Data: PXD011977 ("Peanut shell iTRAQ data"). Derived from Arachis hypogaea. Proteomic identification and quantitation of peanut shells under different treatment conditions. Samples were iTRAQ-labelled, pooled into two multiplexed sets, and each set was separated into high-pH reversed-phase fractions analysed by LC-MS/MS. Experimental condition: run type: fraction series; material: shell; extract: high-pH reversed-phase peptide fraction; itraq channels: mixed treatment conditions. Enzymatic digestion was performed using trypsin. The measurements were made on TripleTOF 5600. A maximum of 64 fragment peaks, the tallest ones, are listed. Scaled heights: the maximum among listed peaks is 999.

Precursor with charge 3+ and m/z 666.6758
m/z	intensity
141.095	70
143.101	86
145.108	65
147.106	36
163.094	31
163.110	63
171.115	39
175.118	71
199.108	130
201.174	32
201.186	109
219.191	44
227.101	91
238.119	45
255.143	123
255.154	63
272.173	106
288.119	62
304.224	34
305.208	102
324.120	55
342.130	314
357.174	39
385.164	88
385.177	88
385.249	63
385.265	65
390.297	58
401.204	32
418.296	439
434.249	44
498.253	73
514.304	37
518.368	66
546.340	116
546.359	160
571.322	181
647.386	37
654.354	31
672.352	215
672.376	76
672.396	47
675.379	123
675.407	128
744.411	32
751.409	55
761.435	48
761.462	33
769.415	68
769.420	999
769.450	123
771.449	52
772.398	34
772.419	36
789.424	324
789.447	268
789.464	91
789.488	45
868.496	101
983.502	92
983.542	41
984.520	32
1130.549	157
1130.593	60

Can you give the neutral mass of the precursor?
By the relation M = (m/z − 1.00728) × 3, M is 1997.006 Da.

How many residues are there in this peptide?
Length: 15 residues.

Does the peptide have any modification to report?
Yes, the peptide bears an iTRAQ 8-plex tag on the N-terminus.

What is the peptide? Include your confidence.
[iTRAQ8plex]-LQENPEDVPTGELPR
Reliability: 99%

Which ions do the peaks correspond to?
171.115 is int(PT-CO) | 175.118 is y1 | 199.108 is int(PT) | 227.101 is int(PE) | 255.143 is y2-NH3 | 272.173 is y2 | 288.119 is int(TGE) | 324.120 is int(PED-H2O) | 342.130 is int(PED) | 385.177 is int(PTGE) | 385.249 is y3 | 390.297 is a1 | 401.204 is int(TGEL) | 418.296 is b1 | 514.304 is y4 | 518.368 is a2 | 546.359 is b2 | 571.322 is y5 | 654.354 is y6-H2O | 672.376 is y6 | 675.407 is b3 | 751.409 is y7-H2O | 769.420 is y7 | 772.419 is b4-NH3 | 789.447 is b4 | 868.496 is y8 | 983.502 is y9 | 1130.549 is b7

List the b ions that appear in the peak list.
b1, b2, b3, b4 and b7.

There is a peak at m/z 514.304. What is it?
The m/z 514.304 peak is y4, meaning the last 4 residues (ELPR), charge 1+.

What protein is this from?
DNA replication licensing factor MCM5 (Ahy_A01g001332, A0A445EN43), residues 1884 to 1898; the same sequence is also encoded elsewhere (other genes: 1).

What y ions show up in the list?
y1, y2, y3, y4, y5, y6, y7, y8 and y9.